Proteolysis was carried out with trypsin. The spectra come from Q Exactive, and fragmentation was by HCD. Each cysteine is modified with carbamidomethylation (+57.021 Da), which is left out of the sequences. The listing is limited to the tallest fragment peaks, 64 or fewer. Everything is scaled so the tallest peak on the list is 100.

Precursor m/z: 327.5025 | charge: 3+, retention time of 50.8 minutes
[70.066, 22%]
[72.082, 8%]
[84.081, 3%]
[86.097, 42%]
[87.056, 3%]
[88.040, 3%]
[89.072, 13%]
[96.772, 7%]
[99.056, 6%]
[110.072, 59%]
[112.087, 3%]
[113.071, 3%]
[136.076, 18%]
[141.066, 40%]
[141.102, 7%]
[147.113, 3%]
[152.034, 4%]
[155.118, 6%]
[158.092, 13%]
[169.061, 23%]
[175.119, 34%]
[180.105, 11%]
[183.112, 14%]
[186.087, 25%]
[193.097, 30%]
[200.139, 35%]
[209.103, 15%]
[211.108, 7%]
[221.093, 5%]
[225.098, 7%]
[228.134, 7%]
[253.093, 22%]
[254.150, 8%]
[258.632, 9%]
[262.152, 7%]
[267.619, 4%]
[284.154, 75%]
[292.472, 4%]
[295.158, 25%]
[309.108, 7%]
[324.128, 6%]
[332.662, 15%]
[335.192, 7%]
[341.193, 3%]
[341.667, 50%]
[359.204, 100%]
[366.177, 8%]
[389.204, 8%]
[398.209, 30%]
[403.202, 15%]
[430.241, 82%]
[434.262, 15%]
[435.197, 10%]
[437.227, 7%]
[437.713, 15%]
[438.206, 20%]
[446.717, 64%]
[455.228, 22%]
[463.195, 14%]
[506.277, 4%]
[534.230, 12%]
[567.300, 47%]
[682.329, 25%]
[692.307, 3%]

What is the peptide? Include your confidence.
ANIDHAPSR
Confidence: 99%

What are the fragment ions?
| m/z | ion |
|---|---|
| 175.119 | y1 |
| 262.152 | y2 |
| 359.204 | y3 |
| 180.105 | y3^2 |
| 430.241 | y4 |
| 567.300 | y5 |
| 284.154 | y5^2 |
| 682.329 | y6 |
| 341.667 | y6^2 |
| 398.209 | y7^2 |
| 455.228 | y8^2 |
| 186.087 | b2 |
| 341.193 | y3-H2O |
| 332.662 | y6-H2O^2 |
| 389.204 | y7-H2O^2 |
| 446.717 | y8-NH3^2 |
| 169.061 | b2-NH3 |
| 534.230 | b5-NH3 |
| 267.619 | b5-NH3^2 |
| 158.092 | a2 |
| 200.139 | NI-CO internal |
| 209.103 | HA internal |
| 225.098 | DH-CO internal |
| 228.134 | NI internal |
| 253.093 | DH internal |
| 324.128 | DHA internal |
| 366.177 | IDH internal |
| 70.066 | imm. P |
| 86.097 | imm. L/I |
| 87.056 | imm. N |
| 88.040 | imm. D |
| 110.072 | imm. H |
| 112.087 | imm. R-NH3 |

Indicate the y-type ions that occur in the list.
y1, y2, y3, y4, y5, y6, y7 and y8.

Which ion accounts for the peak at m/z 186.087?
The ion at m/z 186.087 is b2, corresponding to the first 2 residues (AN), charge 1+.

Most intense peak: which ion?
The peak at m/z 359.204 comes from y3, that is, the last 3 residues (PSR), charge 1+.